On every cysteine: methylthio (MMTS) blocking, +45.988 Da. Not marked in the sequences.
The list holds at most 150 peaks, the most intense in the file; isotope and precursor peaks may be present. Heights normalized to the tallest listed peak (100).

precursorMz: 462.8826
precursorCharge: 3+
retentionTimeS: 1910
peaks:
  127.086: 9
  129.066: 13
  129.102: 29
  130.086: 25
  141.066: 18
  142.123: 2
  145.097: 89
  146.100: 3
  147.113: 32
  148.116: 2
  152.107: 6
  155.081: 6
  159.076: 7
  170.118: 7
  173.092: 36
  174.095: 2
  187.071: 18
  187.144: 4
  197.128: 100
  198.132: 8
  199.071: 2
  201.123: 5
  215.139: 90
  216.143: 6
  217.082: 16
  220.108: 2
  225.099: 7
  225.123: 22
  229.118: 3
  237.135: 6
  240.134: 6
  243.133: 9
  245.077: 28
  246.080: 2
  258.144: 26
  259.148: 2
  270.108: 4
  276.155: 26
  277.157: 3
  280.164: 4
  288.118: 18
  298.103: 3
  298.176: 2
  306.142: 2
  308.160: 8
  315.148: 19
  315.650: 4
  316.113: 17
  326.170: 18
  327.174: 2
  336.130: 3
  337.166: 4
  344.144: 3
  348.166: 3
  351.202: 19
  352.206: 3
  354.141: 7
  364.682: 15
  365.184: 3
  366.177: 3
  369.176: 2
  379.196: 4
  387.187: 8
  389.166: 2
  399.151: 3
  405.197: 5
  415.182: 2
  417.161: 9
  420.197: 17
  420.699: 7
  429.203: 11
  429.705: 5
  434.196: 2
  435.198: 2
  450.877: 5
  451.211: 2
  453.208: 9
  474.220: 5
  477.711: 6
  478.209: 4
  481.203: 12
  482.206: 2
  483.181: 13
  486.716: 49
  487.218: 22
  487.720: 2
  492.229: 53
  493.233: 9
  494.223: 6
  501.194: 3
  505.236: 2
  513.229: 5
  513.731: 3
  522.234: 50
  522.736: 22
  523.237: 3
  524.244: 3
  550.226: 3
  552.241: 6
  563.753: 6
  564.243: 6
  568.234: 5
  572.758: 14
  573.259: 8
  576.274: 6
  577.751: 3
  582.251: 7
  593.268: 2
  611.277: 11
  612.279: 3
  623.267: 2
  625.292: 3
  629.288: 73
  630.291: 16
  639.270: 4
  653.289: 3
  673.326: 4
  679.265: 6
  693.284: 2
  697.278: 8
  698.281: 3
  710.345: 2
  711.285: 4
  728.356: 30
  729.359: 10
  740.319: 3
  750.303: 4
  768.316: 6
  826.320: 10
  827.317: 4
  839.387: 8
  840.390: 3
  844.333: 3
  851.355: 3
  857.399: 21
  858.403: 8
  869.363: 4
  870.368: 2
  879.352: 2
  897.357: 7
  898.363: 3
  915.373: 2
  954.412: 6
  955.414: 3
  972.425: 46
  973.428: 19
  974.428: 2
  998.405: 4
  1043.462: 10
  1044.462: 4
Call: ELTADEVHSEEK
Conf.: 99%
Modifications: none
Chemical formula: C57H91N15O25
Calculated mass: 1385.6311 Da
Intensity explained: 77%
Bonds covered: 10 of 11
Source protein: Uncharacterized protein (MARPO_0081s0068, A0A2R6WKH0)
Protein's organism: Marchantia polymorpha
Residues whose order the peaks leave open: E1-L2
Ions assigned: 129.102 y1-H2O | 130.086 y1-NH3 | 145.097 int(TA-CO) | 146.100 int(TA-CO) iso1 | 147.113 y1 | 148.116 y1 iso1 | 155.081 int(TA-H2O) | 159.076 int(AD-CO) | 173.092 int(TA) | 174.095 int(TA) iso1 | 187.071 int(AD) | 199.071 int(SE-H2O) | 201.123 int(EV-CO) | 215.139 a2 | 216.143 a2 iso1 | 217.082 int(SE) | 225.099 int(HS) | 225.123 b2-H2O | 229.118 int(EV) | 237.135 int(VH) | 243.133 b2 | 245.077 int(DE) | 246.080 int(DE) iso1 | 258.144 y2-H2O | 259.148 y2-H2O iso1 | 270.108 int(TAD-H2O) | 276.155 y2 | 277.157 y2 iso1 | 288.118 int(TAD) | 298.103 int(ADE-H2O) | 306.142 y5-H2O^2 | 315.148 y5^2 | 315.650 y5^2 iso1 | 316.113 int(ADE) | 326.170 b3-H2O | 327.174 b3-H2O iso1 | 336.130 int(HSE-H2O) | 344.144 int(DEV) | 348.166 int(EVH-H2O) | 354.141 int(HSE) | 364.682 y6^2 | 365.184 y6^2 iso1 | 366.177 int(EVH) | 387.187 y3-H2O | 405.197 y3 | 415.182 int(ADEV) | 417.161 int(TADE) | 420.197 y7-H2O^2 | 420.699 y7-H2O^2 iso1 | 429.203 y7^2 | 429.705 y7^2 iso1 | 453.208 int(EVHS) | 474.220 y4-H2O | 477.711 y8-H2O^2 | 478.209 y8-H2O^2 iso1 | 481.203 int(DEVH) | 482.206 int(DEVH) iso1 | 483.181 int(HSEE) | 486.716 y8^2 | 487.218 y8^2 iso1 | 487.720 y8^2 iso2 | 492.229 y4 | 493.233 y4 iso1 | 513.229 y9-H2O^2 | 513.731 y9-H2O^2 iso1 | 522.234 y9^2 | 522.736 y9^2 iso1 | 523.237 y9^2 iso2 | 563.753 y10-H2O^2 | 564.243 y10-NH3^2 | 572.758 y10^2 | 573.259 y10^2 iso1 | 611.277 y5-H2O | 612.279 y5-H2O iso1 | 629.288 y5 | 630.291 y5 iso1 | 710.345 y6-H2O | 728.356 y6 | 729.359 y6 iso1 | 839.387 y7-H2O | 840.390 y7-H2O iso1 | 857.399 y7 | 858.403 y7 iso1 | 954.412 y8-H2O | 955.414 y8-H2O iso1 | 972.425 y8 | 973.428 y8 iso1 | 974.428 y8 iso2 | 1043.462 y9 | 1044.462 y9 iso1

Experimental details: The sample was taken from Marchantia polymorpha. Proteolytic enzyme: trypsin. Acquired on Orbitrap Exploris 480 with HCD.